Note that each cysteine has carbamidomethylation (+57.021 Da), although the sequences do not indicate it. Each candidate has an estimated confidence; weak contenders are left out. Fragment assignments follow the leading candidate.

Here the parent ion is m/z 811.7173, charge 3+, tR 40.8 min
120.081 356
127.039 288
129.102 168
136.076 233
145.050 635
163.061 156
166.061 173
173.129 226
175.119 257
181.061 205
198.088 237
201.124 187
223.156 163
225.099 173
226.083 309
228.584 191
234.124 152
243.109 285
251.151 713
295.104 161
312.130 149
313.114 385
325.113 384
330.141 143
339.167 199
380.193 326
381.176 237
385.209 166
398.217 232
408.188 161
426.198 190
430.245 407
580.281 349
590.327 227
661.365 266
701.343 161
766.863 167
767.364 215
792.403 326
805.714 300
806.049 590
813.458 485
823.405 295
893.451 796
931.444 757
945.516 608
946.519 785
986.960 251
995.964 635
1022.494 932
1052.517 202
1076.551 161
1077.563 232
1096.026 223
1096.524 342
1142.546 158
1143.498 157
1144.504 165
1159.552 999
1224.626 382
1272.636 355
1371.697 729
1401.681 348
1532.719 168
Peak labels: 175.119 (y1) | 590.327 (y5) | 661.365 (y6) | 792.403 (y7) | 893.451 (y8) | 1022.494 (y9) | 1159.552 (y10) | 580.281 (y10++) | 1272.636 (y11) | 1401.681 (y12) | 701.343 (y12++) | 1532.719 (y13) | 766.863 (y13++) | 823.405 (y14++) | 931.444 (y16++) | 995.964 (y17++) | 1096.026 (y19++) | 243.109 (b2) | 330.141 (b3) | 986.960 (y17-H2O++) | 225.099 (b2-H2O) | 226.083 (b2-NH3) | 312.130 (b3-H2O) | 313.114 (b3-NH3) | 426.198 (b4-NH3) | 1143.498 (b10-H2O) | 805.714 (precursor-H2O+++) | 806.049 (precursor-NH3+++) | 173.129 (int(SL-CO)) | 201.124 (int(SL)) | 223.156 (int(LH-CO)) | 251.151 (int(LH)) | 380.193 (int(ELH)) | 767.364 (y13++ iso1) | 1096.524 (y19++ iso1) | 1144.504 (b10-H2O iso1)
Top hit: QNSLESELMELHETMASLQSR (firm, 99%)
Molecular formula: C99H165N29O38S2
Monoisotopic mass: 2432.1312 Da
Explained intensity: 60%
Bonds covered: 15 of 20
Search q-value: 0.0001

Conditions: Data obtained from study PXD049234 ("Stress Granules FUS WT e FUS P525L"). organism=Homo sapiens. Proteins were cut into peptides with trypsin. Instrument = Orbitrap Exploris 480; fragmentation = HCD.